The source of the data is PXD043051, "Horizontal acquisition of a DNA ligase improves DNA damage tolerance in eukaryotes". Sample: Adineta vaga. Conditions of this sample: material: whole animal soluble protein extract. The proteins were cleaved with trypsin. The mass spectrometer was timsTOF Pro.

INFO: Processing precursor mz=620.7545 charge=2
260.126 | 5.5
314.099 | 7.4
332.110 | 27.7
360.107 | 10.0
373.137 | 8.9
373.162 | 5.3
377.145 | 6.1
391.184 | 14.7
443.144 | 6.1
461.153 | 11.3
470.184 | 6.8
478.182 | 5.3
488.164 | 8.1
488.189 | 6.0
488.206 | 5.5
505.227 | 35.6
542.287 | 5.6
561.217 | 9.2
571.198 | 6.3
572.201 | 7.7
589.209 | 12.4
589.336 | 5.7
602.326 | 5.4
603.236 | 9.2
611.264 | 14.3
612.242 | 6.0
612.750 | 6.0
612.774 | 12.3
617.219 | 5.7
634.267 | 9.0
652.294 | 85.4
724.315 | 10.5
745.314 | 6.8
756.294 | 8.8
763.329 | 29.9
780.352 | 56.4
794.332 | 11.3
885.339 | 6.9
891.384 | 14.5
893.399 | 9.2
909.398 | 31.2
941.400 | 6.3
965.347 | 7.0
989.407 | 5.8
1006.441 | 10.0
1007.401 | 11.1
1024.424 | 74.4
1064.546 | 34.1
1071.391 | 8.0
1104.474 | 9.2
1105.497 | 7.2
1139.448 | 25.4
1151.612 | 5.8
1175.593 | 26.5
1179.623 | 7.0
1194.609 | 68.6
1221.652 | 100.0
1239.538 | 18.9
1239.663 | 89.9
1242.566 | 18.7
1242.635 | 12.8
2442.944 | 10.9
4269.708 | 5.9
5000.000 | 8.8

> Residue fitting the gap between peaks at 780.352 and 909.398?
The observed gap, 129.046, agrees with the residue mass of glutamate (E), 129.043.

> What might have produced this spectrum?
TDDEQFNDEK
Confidence: 99%

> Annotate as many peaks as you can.
391.184: y3
505.227: y4
652.294: y5
780.352: y6
909.398: y7
1024.424: y8
1139.448: y9
332.110: b3
461.153: b4
589.209: b5
965.347: b8
488.206: y4-17
763.329: y6-17
891.384: y7-18
1007.401: y8-17
561.217: y9-18^2
314.099: b3-18
443.144: b4-18
571.198: b5-18
612.242: precursor-17^2
360.107: int(DDE)
373.137: int(DEQ)
377.145: int(FND)
488.164: int(DDEQ)
612.750: precursor-17^2+i

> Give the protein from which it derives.
E1 domain-containing protein (EDS130_LOCUS3135, A0A813QH49, Adineta ricciae), residues 715 to 724; number of other genes with the same peptide: 10.